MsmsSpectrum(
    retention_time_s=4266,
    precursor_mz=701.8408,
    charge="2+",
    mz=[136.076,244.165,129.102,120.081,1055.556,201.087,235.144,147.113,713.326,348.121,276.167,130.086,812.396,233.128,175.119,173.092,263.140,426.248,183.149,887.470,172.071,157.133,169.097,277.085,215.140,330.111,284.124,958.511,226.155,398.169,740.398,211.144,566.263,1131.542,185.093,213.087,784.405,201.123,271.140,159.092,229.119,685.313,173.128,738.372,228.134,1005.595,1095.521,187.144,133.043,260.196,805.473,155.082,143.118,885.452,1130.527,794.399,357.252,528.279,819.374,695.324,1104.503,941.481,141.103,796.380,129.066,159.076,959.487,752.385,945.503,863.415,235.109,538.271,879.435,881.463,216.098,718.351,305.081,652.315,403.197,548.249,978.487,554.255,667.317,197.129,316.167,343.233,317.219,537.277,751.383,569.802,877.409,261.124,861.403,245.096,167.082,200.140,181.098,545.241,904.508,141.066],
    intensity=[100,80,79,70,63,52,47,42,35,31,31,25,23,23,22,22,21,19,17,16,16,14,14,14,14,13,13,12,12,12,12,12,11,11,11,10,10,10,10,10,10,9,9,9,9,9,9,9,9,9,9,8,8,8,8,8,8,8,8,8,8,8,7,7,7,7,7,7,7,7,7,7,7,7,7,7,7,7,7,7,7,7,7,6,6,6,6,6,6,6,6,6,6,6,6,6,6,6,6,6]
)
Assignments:
immonium Y 136.076
y2 244.165
y1-H2O 129.102
immonium F 120.081
y9 1055.556
b2 201.087
y1 147.113
int PAFSYF 713.326
b3 348.121
y1-NH3 130.086
a2 173.092
y7 887.470
b3-H2O 330.111
b3-CH4SO 284.124
y8 958.511
y2-H2O 226.155
int FSY 398.169
y6 740.398
int PAFSY 566.263
b10-CH4SO 1095.521
y9^2+ 528.279
y8-NH3 941.481
int PAFS 403.197
int PAF 316.167
y3 343.233
int FSYF 545.241
Candidates:
#1 AEM[+15.9949]PAFSYFVPK	99%
PTMs: oxidation on M3 | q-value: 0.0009 | Protein: Apolipoprotein Ba (apoba, A0A8C4DSJ0) | Taxon: Dicentrarchus labrax | Neutral mass: 1401.667 Da | Residues the ladder does not order: A1-E2, S7-F9
Probably mixed in: NGVNMFAIYDTR (2+, m/z 700.83): b2 172.071, y1 175.119, b3 271.140, y2 276.167, y4 554.255, y7 885.452, y9 1130.527

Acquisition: The sample was taken from Dicentrarchus labrax. Conditions of this sample: material: blood serum. Digested with trypsin. Acquired on Orbitrap Exploris 480.